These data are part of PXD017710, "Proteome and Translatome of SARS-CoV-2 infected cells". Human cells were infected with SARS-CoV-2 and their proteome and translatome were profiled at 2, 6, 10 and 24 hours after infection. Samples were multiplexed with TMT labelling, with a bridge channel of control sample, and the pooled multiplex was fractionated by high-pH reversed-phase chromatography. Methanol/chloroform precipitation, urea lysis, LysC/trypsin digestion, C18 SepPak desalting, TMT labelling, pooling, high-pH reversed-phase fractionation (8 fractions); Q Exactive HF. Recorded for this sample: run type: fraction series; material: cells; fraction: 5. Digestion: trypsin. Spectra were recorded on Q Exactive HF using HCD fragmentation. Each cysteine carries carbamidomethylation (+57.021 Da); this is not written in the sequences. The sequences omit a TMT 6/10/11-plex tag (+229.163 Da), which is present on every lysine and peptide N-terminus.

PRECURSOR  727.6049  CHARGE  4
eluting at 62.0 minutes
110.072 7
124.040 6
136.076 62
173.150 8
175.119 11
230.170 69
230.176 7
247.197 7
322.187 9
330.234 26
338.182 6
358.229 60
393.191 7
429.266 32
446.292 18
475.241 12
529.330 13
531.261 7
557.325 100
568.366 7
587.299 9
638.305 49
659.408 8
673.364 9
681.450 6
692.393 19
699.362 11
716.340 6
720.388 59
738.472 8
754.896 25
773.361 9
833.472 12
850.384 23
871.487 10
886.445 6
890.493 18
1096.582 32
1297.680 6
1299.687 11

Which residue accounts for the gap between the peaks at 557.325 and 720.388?
The two peaks differ by 163.063; this matches tyrosine (Y), residue mass 163.063.

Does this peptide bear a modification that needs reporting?
Modified: yes (oxidation on M7).

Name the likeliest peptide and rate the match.
QAQYLGM(+15.99)SCDGPFKPDHYRY
Reliability: confident

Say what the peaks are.
338.182: y2 | 638.305: y4 | 850.384: y6 | 754.896: y10++ | 358.229: b1 | 429.266: b2 | 557.325: b3 | 720.388: b4 | 833.472: b5 | 890.493: b6 | 330.234: a1 | 529.330: a3 | 692.393: a4 | 659.408: int GPFK | 110.072: Imm-H | 136.076: Imm-Y | 230.170: whole tag
Probable second peptide in the scan: QPLLGPPESMR [z=2] - 175.119: y1 | 393.191: y3 | 568.366: b3 | 681.450: b4 | 716.340: y6 | 738.472: b5 | 773.361: y7 | 886.445: y8 | 1096.582: y10